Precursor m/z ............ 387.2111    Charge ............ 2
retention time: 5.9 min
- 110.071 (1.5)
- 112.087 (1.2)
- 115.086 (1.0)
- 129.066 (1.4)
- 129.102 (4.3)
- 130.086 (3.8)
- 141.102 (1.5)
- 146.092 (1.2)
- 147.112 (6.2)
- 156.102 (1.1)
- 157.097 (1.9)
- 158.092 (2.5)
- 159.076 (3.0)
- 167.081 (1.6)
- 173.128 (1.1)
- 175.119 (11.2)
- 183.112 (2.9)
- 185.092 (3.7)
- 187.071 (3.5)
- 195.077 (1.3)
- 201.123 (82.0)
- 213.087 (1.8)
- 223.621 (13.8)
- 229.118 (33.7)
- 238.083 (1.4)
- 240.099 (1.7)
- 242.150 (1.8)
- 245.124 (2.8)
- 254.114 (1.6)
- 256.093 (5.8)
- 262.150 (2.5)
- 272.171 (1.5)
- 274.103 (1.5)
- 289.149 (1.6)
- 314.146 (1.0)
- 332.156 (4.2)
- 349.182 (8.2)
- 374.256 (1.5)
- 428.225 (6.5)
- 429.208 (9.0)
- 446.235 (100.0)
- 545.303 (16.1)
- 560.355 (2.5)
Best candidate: DLVPSSR 80%; alternatively DIVPSSR 20%
These differ only by I and L, which have the same mass.
Matched peaks (top candidate): 446.235 y4+, 201.123 a2+, 229.118 b2+, 545.303 y5+, 223.621 y4++, 175.119 y1+, 429.208 y4-NH3+, 349.182 y3+, 428.225 y4-H2O+, 332.156 y3-NH3+, 185.092 int PS, 245.124 y2-NH3+, 262.150 y2+, 158.092 y1-NH3+, 157.097 int PS-CO, 167.081 int PS-H2O, 112.087 R-NH3 immonium

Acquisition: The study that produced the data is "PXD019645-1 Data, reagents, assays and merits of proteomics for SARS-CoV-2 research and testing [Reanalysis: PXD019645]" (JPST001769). The protease here was trypsin. The spectra were recorded on Orbitrap Fusion Lumos.